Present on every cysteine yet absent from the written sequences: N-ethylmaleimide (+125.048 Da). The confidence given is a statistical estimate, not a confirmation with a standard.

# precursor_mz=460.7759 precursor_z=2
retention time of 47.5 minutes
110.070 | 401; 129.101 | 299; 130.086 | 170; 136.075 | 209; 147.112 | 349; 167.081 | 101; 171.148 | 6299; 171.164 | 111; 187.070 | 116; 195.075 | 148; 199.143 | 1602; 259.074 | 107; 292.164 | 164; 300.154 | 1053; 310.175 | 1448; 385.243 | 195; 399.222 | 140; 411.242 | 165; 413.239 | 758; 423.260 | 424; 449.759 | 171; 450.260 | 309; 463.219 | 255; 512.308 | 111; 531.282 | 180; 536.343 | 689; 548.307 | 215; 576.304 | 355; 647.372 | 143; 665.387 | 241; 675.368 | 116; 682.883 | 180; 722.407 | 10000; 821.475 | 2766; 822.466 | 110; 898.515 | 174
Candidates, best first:
1. VVGELLYK (99%)
Bond coverage: 7 of 7 | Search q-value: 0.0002 | Neutral mass: 919.537 Da | Residues the ladder does not order: none
Fragment assignments: {"129.10": "y1-H2O", "130.09": "y1-NH3", "136.08": "immonium Y", "147.11": "y1", "171.15": "a2", "187.07": "internal GE", "199.14": "b2", "292.16": "y2-H2O", "300.15": "internal GEL", "310.18": "y2", "399.22": "internal VGEL", "411.24": "y7²⁺", "413.24": "internal GELL", "423.26": "y3", "536.34": "y4", "647.37": "y5-H2O", "665.39": "y5", "722.41": "y6", "821.48": "y7"}

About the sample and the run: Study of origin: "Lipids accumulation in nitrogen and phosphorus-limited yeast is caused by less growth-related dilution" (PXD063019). The study covers Yarrowia lipolytica and Rhodotorula toruloides. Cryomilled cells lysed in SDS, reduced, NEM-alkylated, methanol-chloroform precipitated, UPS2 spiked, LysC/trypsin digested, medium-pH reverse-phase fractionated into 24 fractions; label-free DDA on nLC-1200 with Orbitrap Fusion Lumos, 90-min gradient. Recorded for this sample: strain: IFO0880; material: cells; method: label-free data-dependent acquisition, Orbitrap Fusion Lumos. Proteins were cut into peptides with trypsin. Note that fragmentation was by HCD.